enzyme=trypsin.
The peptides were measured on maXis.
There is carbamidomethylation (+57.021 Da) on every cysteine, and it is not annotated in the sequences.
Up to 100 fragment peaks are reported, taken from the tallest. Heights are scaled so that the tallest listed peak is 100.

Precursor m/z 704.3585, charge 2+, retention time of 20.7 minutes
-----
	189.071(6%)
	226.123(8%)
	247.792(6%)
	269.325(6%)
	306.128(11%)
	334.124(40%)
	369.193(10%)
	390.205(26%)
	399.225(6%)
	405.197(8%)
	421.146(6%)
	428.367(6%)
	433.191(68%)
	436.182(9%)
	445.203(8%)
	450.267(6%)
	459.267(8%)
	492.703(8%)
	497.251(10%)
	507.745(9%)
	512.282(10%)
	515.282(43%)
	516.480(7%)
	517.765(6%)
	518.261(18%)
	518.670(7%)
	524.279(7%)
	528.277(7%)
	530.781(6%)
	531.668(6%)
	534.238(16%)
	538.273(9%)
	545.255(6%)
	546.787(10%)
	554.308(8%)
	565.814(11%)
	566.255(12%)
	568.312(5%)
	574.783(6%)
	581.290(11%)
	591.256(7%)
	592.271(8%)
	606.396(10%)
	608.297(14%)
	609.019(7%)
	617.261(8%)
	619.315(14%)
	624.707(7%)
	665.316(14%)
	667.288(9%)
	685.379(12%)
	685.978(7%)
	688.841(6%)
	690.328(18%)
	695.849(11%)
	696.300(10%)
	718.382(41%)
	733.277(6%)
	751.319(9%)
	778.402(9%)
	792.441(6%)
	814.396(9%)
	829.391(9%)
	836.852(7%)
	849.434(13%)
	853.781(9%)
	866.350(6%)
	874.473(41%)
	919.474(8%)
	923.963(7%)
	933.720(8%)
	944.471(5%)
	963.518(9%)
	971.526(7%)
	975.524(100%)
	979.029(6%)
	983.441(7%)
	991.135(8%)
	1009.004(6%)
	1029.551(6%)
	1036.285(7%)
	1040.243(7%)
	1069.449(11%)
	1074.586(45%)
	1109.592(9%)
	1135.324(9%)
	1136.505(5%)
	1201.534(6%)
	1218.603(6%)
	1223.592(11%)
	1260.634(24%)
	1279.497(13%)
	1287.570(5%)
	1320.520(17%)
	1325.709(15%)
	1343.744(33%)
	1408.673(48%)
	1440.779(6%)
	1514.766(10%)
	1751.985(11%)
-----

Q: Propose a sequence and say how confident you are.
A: M[Oxidation]WVTGVVTQGASR
P(correct): 99%

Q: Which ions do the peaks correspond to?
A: 306.13 a2, 334.12 b2, 369.19 b3-CH4SO, 390.21 y4, 405.20 a3, 433.19 b3, 518.26 y5, 534.24 b4, 591.26 b5, 619.32 y6, 690.33 b6, 695.85 prec-NH3^2, 718.38 y7, 874.47 y9, 975.52 y10, 1074.59 y11